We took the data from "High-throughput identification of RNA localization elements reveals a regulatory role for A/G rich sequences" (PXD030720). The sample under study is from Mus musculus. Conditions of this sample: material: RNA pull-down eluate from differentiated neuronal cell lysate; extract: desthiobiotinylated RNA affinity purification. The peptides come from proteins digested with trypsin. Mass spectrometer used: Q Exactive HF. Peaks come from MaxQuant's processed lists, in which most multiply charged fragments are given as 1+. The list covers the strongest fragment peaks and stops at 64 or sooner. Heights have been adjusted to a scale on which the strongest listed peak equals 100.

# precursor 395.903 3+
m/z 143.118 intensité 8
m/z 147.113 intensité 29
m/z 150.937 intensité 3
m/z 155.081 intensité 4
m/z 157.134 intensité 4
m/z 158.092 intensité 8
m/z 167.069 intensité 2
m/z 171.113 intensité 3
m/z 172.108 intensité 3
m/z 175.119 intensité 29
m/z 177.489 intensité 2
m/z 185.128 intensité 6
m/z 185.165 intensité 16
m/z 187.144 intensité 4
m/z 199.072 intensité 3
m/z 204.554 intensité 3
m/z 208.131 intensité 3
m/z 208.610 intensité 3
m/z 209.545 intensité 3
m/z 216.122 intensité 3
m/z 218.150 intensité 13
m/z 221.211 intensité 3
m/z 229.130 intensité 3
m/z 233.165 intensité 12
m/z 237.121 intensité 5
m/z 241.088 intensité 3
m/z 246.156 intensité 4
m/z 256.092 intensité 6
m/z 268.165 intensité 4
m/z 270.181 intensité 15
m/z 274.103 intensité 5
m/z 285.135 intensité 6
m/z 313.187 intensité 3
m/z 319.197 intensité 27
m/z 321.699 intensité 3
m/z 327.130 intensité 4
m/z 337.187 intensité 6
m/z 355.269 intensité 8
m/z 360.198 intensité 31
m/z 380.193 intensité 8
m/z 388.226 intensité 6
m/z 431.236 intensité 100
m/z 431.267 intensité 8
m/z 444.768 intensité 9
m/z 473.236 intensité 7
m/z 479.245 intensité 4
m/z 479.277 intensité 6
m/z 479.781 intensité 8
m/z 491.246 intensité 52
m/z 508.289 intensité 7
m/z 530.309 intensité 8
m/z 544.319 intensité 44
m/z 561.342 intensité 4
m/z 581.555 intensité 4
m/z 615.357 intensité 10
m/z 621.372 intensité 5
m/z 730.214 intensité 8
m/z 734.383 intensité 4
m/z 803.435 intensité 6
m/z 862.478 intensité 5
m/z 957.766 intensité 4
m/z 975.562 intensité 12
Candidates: {"IVGLSTALANAR": "almost certain"}
Modifications: none | Chemical formula: C51H92N16O16 | Explained intensity: 46% | Bond coverage: 8 of 11 | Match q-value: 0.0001 | Protein match: Activating signal cointegrator 1 complex subunit 3 (Ascc3, E9PZJ8) | Species: Mus musculus
Fragment matches:
175.119 → y1
246.156 → y2
360.198 → y3
431.236 → y4
216.122 → y4(2+)
544.319 → y5
615.357 → y6
803.435 → y8
270.181 → b3
158.092 → y1-NH3
229.130 → y2-NH3
185.165 → a2
143.118 → int(GL-CO)
157.134 → int(AL-CO)
171.113 → int(GL)
185.128 → int(AL)